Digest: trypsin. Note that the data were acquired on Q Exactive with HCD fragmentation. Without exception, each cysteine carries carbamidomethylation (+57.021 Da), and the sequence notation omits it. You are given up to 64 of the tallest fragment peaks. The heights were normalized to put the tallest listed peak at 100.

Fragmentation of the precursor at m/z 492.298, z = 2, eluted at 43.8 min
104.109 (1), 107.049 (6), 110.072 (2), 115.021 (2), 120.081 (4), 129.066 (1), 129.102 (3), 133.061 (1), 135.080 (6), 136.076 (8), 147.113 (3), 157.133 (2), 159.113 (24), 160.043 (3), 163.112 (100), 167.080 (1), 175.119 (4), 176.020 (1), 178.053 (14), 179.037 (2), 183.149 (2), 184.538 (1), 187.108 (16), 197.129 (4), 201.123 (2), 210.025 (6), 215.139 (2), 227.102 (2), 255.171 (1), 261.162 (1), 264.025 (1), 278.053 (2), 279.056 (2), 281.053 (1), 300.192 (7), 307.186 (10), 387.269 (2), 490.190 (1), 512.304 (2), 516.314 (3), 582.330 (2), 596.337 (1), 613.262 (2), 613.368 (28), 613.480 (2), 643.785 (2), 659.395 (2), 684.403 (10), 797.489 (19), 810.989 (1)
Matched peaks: 175.119 is y1 +R, 387.269 is y3 +LV, 516.314 is y4 +E, 613.368 is y5 +P, 307.186 is y5++, 684.403 is y6 +A, 797.489 is y7 +L, 187.108 is b2 +SV, 300.192 is b3 +L, 596.337 is y5-NH3, 159.113 is a2
Likeliest peptide: SVLAPELVR
Match confidence: 0.99
Formula: C44H78N12O13 | Calculated monoisotopic mass: 982.5811 Da | Explained intensity: 38% | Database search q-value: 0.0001